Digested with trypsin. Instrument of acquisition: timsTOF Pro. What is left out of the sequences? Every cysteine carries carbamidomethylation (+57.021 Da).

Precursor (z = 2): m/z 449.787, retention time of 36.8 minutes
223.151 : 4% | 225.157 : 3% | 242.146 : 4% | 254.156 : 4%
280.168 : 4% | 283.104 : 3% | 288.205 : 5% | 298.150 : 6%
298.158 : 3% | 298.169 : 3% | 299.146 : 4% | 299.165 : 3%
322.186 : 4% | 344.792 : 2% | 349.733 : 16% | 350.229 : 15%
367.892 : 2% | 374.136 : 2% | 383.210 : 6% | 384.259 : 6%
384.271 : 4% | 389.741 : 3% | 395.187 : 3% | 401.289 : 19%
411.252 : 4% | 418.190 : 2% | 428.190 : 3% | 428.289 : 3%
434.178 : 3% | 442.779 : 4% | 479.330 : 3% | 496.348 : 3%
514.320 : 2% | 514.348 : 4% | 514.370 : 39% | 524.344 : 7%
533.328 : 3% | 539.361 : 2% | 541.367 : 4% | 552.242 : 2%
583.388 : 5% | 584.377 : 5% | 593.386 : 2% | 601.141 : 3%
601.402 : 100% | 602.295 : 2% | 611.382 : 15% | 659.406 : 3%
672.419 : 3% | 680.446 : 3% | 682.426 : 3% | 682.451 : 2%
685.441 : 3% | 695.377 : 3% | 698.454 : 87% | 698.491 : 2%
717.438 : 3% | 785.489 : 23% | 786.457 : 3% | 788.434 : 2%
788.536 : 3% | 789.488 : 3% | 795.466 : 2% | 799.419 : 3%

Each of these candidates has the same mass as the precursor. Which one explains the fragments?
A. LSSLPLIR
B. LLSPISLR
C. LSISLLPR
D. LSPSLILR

The answer is D. b and y ions matched: 6 for A, 4 for B, 4 for C and 8 for D.

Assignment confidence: almost certain
Assignments:
b_3-H2O 280.168
y_2 288.205
y_6^2+ 349.733
y_3-NH3 384.259
y_3 401.289
y_4 514.370
internal-PSLIL 524.344
y_5-H2O 583.388
y_5-NH3 584.377
y_5 601.402
b_6 611.382
y_6-H2O 680.446
y_6 698.454
y_7 785.489